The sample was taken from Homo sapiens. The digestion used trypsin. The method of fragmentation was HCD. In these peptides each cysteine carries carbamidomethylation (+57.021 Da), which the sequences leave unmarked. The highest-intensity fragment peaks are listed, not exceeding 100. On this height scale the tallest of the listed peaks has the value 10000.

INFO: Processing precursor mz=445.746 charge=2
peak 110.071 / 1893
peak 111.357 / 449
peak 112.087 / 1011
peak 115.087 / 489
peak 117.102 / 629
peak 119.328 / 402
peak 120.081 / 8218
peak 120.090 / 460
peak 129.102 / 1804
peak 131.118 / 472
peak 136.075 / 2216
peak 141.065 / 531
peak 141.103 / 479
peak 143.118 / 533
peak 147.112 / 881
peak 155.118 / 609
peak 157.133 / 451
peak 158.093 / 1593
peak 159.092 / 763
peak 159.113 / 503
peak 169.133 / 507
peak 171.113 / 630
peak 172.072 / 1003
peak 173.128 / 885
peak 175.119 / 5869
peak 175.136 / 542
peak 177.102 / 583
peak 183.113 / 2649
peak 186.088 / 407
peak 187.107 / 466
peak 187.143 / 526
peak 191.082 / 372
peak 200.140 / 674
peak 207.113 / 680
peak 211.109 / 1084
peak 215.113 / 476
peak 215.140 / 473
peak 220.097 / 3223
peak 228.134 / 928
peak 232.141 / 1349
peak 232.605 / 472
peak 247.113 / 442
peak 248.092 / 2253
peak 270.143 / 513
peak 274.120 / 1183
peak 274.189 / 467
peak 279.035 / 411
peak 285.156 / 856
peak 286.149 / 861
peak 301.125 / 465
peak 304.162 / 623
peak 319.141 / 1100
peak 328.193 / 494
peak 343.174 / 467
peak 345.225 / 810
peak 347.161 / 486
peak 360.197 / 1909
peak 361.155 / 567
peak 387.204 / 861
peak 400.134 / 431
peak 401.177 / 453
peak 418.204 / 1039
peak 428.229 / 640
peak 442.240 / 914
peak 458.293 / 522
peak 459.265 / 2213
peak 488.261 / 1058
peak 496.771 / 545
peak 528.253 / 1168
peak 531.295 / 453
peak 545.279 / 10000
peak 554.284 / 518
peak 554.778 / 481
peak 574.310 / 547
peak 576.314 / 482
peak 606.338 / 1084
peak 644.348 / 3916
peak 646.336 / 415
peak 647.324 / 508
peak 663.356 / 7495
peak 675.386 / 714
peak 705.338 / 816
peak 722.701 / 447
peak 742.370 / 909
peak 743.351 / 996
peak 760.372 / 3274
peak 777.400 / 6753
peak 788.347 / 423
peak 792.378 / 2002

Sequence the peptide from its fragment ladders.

Neutral mass 889.477 Da (precursor m/z 445.746, 2+).

y ions in order from the C-terminus, measured from water plus a proton (19.018):
y1 175.119: +156.101 = R
y2 232.141: +57.022 = G
y3 345.225: +113.084 = L/I
y4 459.265: +114.040 = N
y5 606.338: +147.073 = F
y6 663.356: +57.018 = G
y7 777.400: +114.044 = N
Gap from the last y ion to MH+: 113.08 = L/I

The b series is read from the N-terminus and starts from a proton (1.007):
b2 228.134: +227.127 = a gap that fits A + R, or L/I + N, or Q + V (order open)
b3 285.156: +57.022 = G

Calculated mass 889.477 Da; matched peptide INGFNLGR. The masses do not tell L from I, so that choice is not read from the ladders.

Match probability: 99%
Annotated peaks: 112.087 [R-NH3 immonium], 120.081 [F immonium], 158.093 [y1-NH3], 175.119 [y1], 200.140 [a2], 211.109 [b2-NH3], 215.113 [y2-NH3], 228.134 [b2], 232.141 [y2], 285.156 [b3], 319.141 [internal NGF], 328.193 [y3-NH3], 345.225 [y3], 442.240 [y4-NH3], 459.265 [y4], 528.253 [b5-H2O], 606.338 [y5], 646.336 [y6-NH3], 663.356 [y6], 760.372 [y7-NH3], 777.400 [y7]